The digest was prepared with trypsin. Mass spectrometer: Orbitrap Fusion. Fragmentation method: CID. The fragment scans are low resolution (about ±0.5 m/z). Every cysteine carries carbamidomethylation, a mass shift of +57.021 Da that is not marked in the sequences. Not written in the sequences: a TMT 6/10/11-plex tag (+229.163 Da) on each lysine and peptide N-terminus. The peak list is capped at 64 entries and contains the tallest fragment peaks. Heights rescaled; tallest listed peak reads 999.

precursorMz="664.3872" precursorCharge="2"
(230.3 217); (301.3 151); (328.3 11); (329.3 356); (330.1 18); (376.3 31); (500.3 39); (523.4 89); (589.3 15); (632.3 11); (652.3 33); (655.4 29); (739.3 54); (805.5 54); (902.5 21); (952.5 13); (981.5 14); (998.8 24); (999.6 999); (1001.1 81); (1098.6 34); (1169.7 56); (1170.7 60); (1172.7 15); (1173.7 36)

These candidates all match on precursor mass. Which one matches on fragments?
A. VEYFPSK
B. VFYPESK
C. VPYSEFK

C fits best.

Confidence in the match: 0.99
Annotation:
- 301.3: a1
- 329.3: b1
- 376.3: y1
- 500.3: y6(2+)
- 523.4: y2
- 589.3: b3
- 652.3: y3
- 655.4: prec-H2O(2+)
- 739.3: y4
- 805.5: b5
- 902.5: y5
- 952.5: b6
- 981.5: y6-H2O
- 999.6: y6